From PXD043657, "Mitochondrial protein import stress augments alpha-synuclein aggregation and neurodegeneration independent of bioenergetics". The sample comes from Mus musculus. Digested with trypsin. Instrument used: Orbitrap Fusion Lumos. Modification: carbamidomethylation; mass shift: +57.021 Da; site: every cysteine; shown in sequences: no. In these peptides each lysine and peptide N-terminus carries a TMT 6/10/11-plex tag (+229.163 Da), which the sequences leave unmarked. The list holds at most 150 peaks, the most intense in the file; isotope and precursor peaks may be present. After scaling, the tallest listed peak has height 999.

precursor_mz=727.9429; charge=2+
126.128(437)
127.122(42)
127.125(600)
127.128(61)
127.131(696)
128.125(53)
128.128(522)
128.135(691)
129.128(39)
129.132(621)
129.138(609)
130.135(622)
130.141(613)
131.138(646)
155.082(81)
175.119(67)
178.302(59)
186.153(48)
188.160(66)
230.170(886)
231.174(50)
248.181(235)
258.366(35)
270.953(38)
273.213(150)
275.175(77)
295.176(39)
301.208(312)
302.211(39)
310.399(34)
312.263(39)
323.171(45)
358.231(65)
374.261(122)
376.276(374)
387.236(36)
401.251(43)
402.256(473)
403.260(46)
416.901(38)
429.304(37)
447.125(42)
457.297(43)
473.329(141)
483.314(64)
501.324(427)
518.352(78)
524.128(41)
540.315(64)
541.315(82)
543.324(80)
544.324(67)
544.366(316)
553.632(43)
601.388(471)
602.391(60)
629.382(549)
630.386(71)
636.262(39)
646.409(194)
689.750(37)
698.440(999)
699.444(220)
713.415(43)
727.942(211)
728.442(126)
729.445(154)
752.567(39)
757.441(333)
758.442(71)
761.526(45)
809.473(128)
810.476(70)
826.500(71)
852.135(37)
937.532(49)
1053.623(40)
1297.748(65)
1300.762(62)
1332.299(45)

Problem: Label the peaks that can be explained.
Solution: 376.276 y1 +K | 544.366 y3 +PA | 601.388 y4 +G | 698.440 y5 +P | 826.500 y6 +Q | 1053.623 y8 +VQ | 301.208 b1 +A | 402.256 b2 +T | 501.324 b3 +V | 629.382 b4 +Q | 757.441 b5 +Q | 429.304 y2-H2O | 809.473 y6-NH3 | 937.532 y7-NH3 | 483.314 b3-H2O | 273.213 a1 | 374.261 a2 | 473.329 a3 | 729.445 a5 | 727.942 prec^2+ | 155.082 PG internal | 323.171 PGPA internal | 230.170 whole tag | 126.128 reporter ion | 127.122 reporter ion | 127.125 reporter ion | 127.128 reporter ion | 127.131 reporter ion | 128.125 reporter ion | 128.128 reporter ion | 128.135 reporter ion | 129.128 reporter ion | 129.132 reporter ion | 129.138 reporter ion | 130.135 reporter ion | 130.141 reporter ion | 131.138 reporter ion | 231.174 whole tag M+1 | 302.211 b1 M+1 | 403.260 b2 M+1 | 602.391 y4 M+1 | 630.386 b4 M+1 | 699.444 y5 M+1 | 728.442 prec^2+ M+1 | 758.442 b5 M+1 | 810.476 y6-NH3 M+1

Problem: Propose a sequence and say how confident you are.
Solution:
- ATVQQPGPAK - 0.99

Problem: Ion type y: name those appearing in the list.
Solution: y1, y3, y4, y5, y6 and y8.